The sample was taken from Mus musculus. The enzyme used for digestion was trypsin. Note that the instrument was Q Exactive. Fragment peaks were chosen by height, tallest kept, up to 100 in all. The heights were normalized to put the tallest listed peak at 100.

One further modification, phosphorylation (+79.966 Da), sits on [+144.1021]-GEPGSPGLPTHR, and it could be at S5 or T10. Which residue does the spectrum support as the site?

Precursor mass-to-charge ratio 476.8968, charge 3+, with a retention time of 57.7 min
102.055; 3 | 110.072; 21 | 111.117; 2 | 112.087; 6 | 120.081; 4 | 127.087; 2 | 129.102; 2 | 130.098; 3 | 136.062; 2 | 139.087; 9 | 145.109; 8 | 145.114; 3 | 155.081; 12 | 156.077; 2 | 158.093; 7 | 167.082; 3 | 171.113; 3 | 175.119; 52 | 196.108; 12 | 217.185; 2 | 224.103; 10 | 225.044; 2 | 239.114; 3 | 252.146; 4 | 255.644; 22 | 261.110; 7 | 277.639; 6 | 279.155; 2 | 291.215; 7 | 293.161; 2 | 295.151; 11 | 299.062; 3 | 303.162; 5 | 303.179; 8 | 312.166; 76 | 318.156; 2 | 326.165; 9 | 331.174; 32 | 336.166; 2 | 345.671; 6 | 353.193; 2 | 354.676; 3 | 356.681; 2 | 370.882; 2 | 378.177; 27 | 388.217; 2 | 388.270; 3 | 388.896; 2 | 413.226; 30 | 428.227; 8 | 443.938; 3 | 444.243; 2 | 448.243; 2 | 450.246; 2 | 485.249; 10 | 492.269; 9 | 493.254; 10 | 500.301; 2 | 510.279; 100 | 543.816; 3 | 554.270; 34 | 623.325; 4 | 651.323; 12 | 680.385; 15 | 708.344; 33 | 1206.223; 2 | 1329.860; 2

The site turns out to be S5: [+144.1021]-GEPGS[+79.9663]PGLPTHR. Evidence: y_4(2+) at 255.644, y_3 at 413.226 and y_4 at 510.279. Fits S5. Does not fit T10.

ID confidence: 0.99
Interpreted peaks: 102.055 [imm E] | 110.072 [imm H] | 112.087 [imm R-NH3] | 127.087 [int PG-CO] | 145.109 [tag ion] | 155.081 [int PG] | 158.093 [y_1-NH3] | 171.113 [int GL] | 175.119 [y_1] | 239.114 [int TH] | 255.644 [y_4(2+)] | 295.151 [y_2-NH3] | 303.179 [a_2] | 318.156 [int PTH-H2O] | 331.174 [b_2] | 336.166 [int PTH] | 413.226 [y_3] | 428.227 [b_3] | 444.243 [precursor-H3PO4(3+)] | 485.249 [b_4] | 492.269 [y_4-H2O] | 493.254 [y_4-NH3] | 510.279 [y_4] | 554.270 [b_5-H3PO4] | 651.323 [b_6-H3PO4] | 680.385 [y_6] | 708.344 [b_7-H3PO4]